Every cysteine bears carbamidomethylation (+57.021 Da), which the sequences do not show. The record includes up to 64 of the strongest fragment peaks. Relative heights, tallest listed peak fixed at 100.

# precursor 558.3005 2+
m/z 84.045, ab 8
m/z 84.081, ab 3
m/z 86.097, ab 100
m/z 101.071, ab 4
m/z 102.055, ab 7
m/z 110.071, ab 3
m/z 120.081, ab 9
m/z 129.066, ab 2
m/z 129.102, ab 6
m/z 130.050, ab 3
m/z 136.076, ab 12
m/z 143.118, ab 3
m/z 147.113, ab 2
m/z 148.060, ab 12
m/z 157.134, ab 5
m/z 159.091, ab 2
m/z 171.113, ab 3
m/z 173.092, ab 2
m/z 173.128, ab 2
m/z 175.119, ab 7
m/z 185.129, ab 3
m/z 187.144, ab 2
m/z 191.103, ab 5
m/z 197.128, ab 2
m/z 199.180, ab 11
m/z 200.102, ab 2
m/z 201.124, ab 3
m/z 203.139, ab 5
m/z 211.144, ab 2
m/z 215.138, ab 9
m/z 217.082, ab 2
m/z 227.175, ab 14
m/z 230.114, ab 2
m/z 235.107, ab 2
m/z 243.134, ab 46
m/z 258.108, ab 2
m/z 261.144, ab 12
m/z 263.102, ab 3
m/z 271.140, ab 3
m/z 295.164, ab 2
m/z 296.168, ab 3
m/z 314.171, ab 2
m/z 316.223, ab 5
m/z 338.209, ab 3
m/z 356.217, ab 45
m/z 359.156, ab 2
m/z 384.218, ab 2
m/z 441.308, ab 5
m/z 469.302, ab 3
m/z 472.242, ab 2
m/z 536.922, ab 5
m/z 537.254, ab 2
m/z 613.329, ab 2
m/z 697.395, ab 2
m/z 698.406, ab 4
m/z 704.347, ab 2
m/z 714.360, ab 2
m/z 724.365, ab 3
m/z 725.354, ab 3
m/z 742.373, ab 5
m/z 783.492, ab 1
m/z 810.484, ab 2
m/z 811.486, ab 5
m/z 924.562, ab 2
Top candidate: QAAITQEILE (confidence 0.80); alternatively QAAITQELLE (confidence 0.15)
Neutral mass: 1114.586 Da
Peaks accounted for (top candidate):
86.097: imm. L/I
243.134: y2-H2O+
356.217: y3-H2O+
227.175: internal IL
148.060: y1+
261.144: y2+
199.180: internal IL-CO
215.138: internal IT
84.045: imm. E-H2O
102.055: imm. E
157.134: internal AI-CO
742.373: b7+
101.071: a1+
130.050: y1-H2O+
724.365: b7-H2O+
185.129: internal AI
271.140: b3+
187.144: internal IT-CO
359.156: internal TQE
230.114: internal TQ
197.128: internal IT-H2O
200.102: b2+
258.108: internal QE
472.242: internal ITQE
714.360: y6-H2O+
613.329: b6+

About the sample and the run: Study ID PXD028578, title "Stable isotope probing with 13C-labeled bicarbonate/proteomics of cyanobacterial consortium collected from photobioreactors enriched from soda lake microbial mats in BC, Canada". The sample analysed here came from Phormidium sp. OSCR. Experimental condition: material: cell pellet; treatment: 13C-bicarbonate (2% 13C); setting: stirred photobioreactor, 16:8 h light:dark. Proteins were cut into peptides with trypsin. Spectra were recorded on Q Exactive using HCD fragmentation.